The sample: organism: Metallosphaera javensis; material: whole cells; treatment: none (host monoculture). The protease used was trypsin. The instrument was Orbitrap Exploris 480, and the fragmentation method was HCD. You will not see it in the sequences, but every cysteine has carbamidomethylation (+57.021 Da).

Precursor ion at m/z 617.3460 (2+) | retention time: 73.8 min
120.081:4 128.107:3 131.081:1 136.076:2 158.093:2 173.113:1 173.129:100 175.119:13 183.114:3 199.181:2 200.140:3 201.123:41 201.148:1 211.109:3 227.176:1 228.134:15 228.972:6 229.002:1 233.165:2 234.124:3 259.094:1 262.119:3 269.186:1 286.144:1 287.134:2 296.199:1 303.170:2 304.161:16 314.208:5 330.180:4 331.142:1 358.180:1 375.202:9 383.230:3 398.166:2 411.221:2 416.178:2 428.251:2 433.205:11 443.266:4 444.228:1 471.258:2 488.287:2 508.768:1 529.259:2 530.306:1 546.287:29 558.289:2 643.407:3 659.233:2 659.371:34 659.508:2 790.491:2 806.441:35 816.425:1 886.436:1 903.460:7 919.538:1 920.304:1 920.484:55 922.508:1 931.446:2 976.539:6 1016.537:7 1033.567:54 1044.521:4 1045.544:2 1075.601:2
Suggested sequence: SILNFLLEER
Match probability: 99%
Elemental formula: C56H92N14O17; Precursor error: +0.8 ppm; Explained intensity: 86%; Bond coverage: 8 of 9; Residues whose order the peaks leave open: S1-I2
Explained peaks: 173.129 a2, 920.484 y7, 1033.567 y8, 201.123 b2, 806.441 y6, 659.371 y5, 546.287 y4, 304.161 y2, 228.134 internal LN, 175.119 y1, 433.205 y3, 375.202 internal LNF, 1016.537 y8-17, 903.460 y7-17, 314.208 b3, 120.081 imm(F), 183.114 b2-18, 200.140 internal LN-28, 262.119 internal NF, 234.124 internal NF-28, 158.093 y1-17, 529.259 y4-17, 199.181 internal IL-28, 428.251 b4, 411.221 b4-17, 558.289 b5-17, 287.134 y2-17, 488.287 internal ILNF, 416.178 y3-17, 296.199 b3-18, 227.176 internal IL, 259.094 internal EE